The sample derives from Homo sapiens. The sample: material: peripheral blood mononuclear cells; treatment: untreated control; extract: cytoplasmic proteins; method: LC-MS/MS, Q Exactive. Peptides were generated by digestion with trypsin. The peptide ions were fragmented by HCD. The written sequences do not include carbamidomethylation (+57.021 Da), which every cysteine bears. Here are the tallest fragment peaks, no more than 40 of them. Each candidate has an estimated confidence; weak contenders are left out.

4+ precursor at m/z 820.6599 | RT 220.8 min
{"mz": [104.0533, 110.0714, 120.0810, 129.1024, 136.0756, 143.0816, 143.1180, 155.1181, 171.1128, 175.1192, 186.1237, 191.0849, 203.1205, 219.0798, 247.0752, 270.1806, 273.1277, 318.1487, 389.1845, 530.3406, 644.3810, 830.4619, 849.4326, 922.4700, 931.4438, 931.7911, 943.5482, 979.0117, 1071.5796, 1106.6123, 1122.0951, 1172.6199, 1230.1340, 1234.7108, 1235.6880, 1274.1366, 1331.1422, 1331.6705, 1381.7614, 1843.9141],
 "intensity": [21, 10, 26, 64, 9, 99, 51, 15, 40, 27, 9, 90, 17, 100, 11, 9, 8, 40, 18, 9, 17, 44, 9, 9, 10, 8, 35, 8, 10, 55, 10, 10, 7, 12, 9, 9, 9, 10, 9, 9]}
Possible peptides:
#1 SMVAVMDSDTTGKLGFEEFKYLWNNIKR	99%
Elemental formula: C147H227N37O44S2 | Calculated mass: 3278.6104 Da | Cleavages seen: 19 of 27 | Order taken from the database: S1-M2, M6-D7, G12-K13, G15-E18, N25-K27
Annotation:
175.1192: y1
530.3406: y4
644.3810: y5
830.4619: y6
943.5482: y7
1106.6123: y8
1234.7108: y9
1381.7614: y10
1843.9141: y14
922.4700: y14++
979.0117: y15++
1071.5796: y17++
1122.0951: y18++
1172.6199: y19++
1230.1340: y20++
849.4326: y21+++
931.4438: y23+++
219.0798: b2
318.1487: b3
389.1845: b4
191.0849: a2
143.1180: VA-CO internal
171.1128: VA internal
186.1237: GK internal
247.0752: MD internal
270.1806: VAV internal
104.0533: M immonium
120.0810: F immonium
136.0756: Y immonium